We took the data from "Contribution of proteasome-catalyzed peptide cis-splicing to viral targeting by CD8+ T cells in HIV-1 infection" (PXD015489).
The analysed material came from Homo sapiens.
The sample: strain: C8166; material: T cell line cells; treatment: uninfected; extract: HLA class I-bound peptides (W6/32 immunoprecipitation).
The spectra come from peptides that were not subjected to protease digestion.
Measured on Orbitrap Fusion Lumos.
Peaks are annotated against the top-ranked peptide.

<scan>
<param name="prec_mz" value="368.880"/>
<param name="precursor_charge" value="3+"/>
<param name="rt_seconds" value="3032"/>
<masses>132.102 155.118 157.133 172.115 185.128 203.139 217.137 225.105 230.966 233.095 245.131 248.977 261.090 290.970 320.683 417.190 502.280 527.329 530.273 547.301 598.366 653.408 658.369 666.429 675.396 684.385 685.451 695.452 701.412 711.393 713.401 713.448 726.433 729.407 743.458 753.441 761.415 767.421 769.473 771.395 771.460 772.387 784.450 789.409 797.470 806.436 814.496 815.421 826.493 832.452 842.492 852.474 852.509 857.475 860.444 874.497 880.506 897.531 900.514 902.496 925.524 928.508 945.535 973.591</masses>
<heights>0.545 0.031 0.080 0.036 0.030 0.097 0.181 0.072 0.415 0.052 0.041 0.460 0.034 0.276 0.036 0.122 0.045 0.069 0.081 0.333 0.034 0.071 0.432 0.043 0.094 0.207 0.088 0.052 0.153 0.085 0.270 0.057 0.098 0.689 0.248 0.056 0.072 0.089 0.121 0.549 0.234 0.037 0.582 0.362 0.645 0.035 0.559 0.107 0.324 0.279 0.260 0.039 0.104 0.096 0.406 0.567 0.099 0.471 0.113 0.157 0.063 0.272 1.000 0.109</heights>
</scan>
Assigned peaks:
132.102: y1 +L
203.139: y2 +A
973.591: y8
261.090: b2 +ME
417.190: b3 +R
530.273: b4 +L
658.369: b5 +K
789.409: b6 +M
902.496: b7 +L
185.128: y2-H2O
320.683: b5-H2O 2+
771.395: b6-H2O
772.387: b6-NH3
233.095: a2
502.280: a4
761.415: a6
874.497: a7
Rank 1: MERLKMLAL (confident, 99%)
Calculated monoisotopic mass: 1103.6195 Da
Bonds covered: 8 of 8
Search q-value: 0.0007
Protein match: Transcriptional repressor p66-beta (GATAD2B, Q8WXI9)
Location: 40-48
Measured neutral mass: 1103.618 Da
Order not shown by the fragments: none